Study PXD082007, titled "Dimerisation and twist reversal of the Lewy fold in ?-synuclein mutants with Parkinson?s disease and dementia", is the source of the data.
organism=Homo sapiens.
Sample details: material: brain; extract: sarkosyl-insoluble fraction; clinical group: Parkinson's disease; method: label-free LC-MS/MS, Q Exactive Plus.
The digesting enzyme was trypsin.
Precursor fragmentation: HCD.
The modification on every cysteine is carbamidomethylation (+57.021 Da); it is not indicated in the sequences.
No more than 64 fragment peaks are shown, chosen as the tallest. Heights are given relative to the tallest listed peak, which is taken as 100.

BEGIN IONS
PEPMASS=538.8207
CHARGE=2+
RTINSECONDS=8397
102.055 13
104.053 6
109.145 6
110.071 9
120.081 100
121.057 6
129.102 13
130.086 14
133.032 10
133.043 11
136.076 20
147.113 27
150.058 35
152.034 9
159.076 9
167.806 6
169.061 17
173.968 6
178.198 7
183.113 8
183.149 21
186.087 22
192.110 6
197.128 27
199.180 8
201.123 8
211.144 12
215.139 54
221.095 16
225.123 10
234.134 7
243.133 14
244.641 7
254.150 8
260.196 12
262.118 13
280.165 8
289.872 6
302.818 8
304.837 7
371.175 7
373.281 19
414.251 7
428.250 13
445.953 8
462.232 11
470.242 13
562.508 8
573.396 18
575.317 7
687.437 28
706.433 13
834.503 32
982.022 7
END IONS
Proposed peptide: ELFNSILLK 0.99
Mods: none
Theoretical neutral mass: 1075.6277 Da
Error: -0.8 ppm
Bond coverage: 6 of 8
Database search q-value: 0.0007
From protein: Dedicator of cytokinesis protein 4 (DOCK4, Q8N1I0)
Residues the ladder does not order: E1-L2, S5-I6
Peak assignments: 120.081 = imm(F), 215.139 = a2, 834.503 = y7, 687.437 = y6, 147.113 = y1, 373.281 = y3, 573.396 = y5, 243.133 = b2, 130.086 = y1-17, 129.102 = y1-18, 262.118 = FN internal, 428.250 = NSIL internal, 102.055 = a1, 260.196 = y2, 462.232 = LFNS internal, 225.123 = b2-18, 201.123 = SI internal, 183.113 = SI-18 internal